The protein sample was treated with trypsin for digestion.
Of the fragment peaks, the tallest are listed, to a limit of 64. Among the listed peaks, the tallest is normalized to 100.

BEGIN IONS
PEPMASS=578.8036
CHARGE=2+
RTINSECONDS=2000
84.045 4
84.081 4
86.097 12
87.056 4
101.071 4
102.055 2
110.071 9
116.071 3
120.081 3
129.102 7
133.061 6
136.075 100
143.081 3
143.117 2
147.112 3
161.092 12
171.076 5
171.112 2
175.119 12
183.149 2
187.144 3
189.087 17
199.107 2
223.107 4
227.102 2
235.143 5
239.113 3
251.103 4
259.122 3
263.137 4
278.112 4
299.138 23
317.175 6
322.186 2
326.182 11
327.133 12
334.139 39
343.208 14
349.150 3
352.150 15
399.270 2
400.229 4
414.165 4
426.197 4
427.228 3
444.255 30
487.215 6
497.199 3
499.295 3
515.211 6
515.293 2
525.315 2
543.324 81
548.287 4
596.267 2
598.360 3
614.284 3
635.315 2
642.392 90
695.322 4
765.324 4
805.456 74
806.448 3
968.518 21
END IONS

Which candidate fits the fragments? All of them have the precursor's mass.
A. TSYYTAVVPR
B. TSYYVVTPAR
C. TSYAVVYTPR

Answer: B (TSYYVVTPAR).

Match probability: 0.99
Ions assigned:
175.119 y1
343.208 y3
444.255 y4
543.324 y5
642.392 y6
805.456 y7
968.518 y8
189.087 b2
352.150 b3
515.211 b4
614.284 b5
326.182 y3-NH3
427.228 y4-NH3
525.315 y5-H2O
171.076 b2-H2O
334.139 b3-H2O
497.199 b4-H2O
596.267 b5-H2O
161.092 a2
487.215 a4
171.112 internal-TP-CO
199.107 internal-TP
223.107 internal-SY-CO
235.143 internal-YV-CO
251.103 internal-SY
263.137 internal-YV
299.138 internal-YY-CO
327.133 internal-YY
414.165 internal-SYY
136.075 imm. Y